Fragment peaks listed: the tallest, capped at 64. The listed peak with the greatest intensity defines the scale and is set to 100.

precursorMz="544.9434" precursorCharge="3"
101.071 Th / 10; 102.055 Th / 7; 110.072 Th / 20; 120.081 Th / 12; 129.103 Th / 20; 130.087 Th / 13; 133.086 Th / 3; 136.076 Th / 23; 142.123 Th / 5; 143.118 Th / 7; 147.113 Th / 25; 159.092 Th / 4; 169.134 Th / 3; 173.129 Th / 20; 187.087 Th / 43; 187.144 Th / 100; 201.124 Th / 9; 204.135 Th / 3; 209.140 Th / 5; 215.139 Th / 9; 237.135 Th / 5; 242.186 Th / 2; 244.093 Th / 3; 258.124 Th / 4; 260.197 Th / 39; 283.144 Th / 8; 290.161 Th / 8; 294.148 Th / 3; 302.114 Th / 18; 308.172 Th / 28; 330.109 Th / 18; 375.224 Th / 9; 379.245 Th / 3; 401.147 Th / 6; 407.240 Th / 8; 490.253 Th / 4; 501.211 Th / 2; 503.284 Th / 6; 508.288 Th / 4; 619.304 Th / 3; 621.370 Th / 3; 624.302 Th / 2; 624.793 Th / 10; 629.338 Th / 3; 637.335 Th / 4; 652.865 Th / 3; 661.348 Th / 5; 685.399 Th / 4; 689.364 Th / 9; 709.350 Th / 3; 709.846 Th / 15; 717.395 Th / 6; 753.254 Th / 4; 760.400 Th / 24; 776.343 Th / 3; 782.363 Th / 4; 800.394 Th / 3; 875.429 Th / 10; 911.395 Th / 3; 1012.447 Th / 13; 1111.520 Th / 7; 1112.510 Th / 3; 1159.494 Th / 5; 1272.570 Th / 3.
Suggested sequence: TIGLHVTEYEDN[Deamidated]LK
Conf.: confident, 99%
Modifications: deamidation on N12
Share of listed intensity explained: 60%
Bonds covered: 11 of 13
Species: Homo sapiens
Stretches of unproven order: T1-I2, G3-L4
Annotation: 102.06 Imm-E, 110.07 Imm-H, 129.10 y1-H2O, 130.09 y1-NH3, 136.08 Imm-Y, 147.11 y1, 173.13 internal VT-CO, 187.14 a2, 201.12 internal VT, 209.14 internal HV-CO, 215.14 b2, 237.14 internal HV, 242.19 y2-H2O, 260.20 y2, 308.17 internal GLH, 375.22 y3, 407.24 internal GLHV, 490.25 y4, 619.30 y5, 621.37 b6, 624.79 y10^2, 709.85 y12^2, 782.36 y6, 911.40 y7, 1012.45 y8, 1111.52 y9

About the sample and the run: The origin of the sample is Homo sapiens. Cleavage enzyme: trypsin. Ion dissociation was performed by HCD.